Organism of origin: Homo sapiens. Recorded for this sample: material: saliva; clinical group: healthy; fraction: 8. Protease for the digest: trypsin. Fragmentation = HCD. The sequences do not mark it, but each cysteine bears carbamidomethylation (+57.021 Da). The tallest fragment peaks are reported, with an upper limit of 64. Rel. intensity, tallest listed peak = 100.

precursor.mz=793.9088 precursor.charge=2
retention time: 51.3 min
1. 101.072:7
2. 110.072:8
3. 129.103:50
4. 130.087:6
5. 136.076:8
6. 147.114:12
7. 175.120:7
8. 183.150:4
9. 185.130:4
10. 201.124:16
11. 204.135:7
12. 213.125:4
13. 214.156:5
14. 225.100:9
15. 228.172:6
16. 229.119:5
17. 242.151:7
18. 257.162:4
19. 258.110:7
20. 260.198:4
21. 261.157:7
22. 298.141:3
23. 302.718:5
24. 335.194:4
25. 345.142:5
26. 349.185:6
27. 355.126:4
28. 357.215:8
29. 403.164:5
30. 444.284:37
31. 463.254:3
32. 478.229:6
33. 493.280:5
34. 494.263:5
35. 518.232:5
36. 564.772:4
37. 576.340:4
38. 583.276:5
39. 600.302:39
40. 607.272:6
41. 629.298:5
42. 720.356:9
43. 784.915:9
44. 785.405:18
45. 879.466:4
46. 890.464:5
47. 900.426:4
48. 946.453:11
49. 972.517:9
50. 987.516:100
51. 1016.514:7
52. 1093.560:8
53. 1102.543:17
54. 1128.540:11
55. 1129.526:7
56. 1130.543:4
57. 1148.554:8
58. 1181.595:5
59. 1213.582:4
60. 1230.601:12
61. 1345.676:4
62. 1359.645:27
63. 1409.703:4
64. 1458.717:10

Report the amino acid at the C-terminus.
Arginine, written R.

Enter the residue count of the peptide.
14 amino acid residues.

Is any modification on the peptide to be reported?
Yes. The peptide carries the following: deamidation on Q10.

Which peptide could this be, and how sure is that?
  KVEQDPGLLQ(+0.98)ESSR 99%

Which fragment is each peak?
101.072 is imm(Q) | 175.120 is y1 | 201.124 is int(VE-CO) | 228.172 is b2 | 229.119 is int(VE) | 258.110 is int(EQ) | 349.185 is y3 | 357.215 is b3 | 478.229 is y4 | 494.263 is y9++ | 583.276 is b5-NH3 | 600.302 is b5 | 607.272 is y5 | 720.356 is y6 | 890.464 is y8 | 987.516 is y9 | 1102.543 is y10 | 1213.582 is y11-NH3 | 1230.601 is y11 | 1359.645 is y12 | 1458.717 is y13

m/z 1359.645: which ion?
Peak at m/z 1359.645, assigned y12: the last 12 residues (EQDPGLLQESSR), charge 1+.

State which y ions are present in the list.
y1, y3, y4, y5, y6, y8, y9, y10, y11, y12 and y13.